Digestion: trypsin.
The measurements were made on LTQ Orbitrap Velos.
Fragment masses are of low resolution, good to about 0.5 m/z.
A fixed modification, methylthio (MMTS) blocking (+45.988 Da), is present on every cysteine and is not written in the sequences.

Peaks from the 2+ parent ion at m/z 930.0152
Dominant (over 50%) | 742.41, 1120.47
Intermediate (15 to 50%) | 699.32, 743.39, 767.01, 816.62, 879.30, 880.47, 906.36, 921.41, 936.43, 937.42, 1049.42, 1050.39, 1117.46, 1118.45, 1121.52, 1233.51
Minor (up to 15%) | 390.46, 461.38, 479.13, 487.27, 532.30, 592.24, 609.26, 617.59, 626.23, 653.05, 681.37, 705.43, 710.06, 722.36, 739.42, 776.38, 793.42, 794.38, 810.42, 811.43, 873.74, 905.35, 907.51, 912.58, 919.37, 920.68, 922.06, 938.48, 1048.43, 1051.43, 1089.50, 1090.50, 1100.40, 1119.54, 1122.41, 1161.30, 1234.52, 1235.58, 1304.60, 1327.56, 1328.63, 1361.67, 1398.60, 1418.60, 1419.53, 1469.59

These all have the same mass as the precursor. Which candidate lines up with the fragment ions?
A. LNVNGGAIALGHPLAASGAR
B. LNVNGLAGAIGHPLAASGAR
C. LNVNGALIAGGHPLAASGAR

Option A, LNVNGGAIALGHPLAASGAR.

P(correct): 0.99
Interpreted peaks: 532.30: y6, 609.26: b7-NH3, 626.23: b7, 681.37: y15++, 710.06: y16++, 722.36: b8-NH3, 739.42: b8, 742.41: y8, 743.39: y8 isotope, 767.01: y17++, 793.42: b9-NH3, 794.38: b9-NH3 isotope, 810.42: b9, 811.43: b9 isotope, 816.62: y18++, 879.30: y9, 880.47: y9 isotope, 905.35: b10-H2O, 906.36: b10-NH3, 907.51: b10-NH3 isotope, 919.37: y10-NH3, 920.68: precursor-H2O++, 936.43: y10, 937.42: y10 isotope, 1049.42: y11, 1050.39: y11 isotope, 1089.50: a12, 1100.40: b12-NH3, 1117.46: b12, 1118.45: b12 isotope, 1120.47: y12, 1121.52: y12 isotope, 1233.51: y13, 1234.52: y13 isotope, 1304.60: y14, 1327.56: b14, 1328.63: b14 isotope, 1361.67: y15, 1398.60: b15, 1418.60: y16, 1419.53: y16 isotope, 1469.59: b16